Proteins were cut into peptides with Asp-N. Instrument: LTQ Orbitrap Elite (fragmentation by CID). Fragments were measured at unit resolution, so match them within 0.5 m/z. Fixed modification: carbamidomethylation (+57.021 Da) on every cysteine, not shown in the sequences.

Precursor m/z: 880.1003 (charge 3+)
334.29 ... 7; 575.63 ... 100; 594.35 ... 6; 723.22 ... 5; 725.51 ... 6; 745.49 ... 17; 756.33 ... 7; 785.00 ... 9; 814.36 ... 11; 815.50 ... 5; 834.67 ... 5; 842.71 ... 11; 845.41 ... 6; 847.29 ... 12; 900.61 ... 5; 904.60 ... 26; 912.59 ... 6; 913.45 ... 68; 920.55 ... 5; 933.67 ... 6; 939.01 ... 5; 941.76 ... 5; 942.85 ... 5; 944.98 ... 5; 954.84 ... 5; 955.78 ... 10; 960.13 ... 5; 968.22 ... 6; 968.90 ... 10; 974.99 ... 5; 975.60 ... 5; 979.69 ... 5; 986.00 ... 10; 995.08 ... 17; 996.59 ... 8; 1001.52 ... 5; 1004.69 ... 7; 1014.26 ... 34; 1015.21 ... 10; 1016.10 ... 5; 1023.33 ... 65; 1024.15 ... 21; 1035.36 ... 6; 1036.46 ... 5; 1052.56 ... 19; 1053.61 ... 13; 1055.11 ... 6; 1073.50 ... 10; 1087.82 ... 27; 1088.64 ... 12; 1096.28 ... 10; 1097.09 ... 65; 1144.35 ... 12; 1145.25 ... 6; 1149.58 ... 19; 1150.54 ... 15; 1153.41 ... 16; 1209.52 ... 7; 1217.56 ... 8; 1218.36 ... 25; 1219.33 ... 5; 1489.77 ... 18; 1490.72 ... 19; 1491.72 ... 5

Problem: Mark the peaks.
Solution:
y5 756.33
y8 +PAQ 1052.56
y9 +P 1149.58
y9^2 575.63
y15^2 913.45
y17^2 +GY 1023.33
y19^2 +LF 1153.41
b5 594.35
b7 +GY 814.36
b13 1489.77
b13^2 745.49
b15^2 +PP 842.71
y17-H2O^2 1014.26
y18-H2O^2 1087.82
b14-H2O^2 785.00
b20^2 or y19-H2O^2 1144.35
b21^2 or y20-H2O^2 1217.56
b7 iso1 815.50
y8 iso1 1053.61
b13 iso1 1490.72

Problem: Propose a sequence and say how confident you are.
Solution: DAFLFGYPTRYGTPPAQFRTFW (0.99)

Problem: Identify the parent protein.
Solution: P25 protein (obr1, P30821), residues 73 to 94.

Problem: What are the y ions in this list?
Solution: y5, y8, y9, y15, y17 and y19.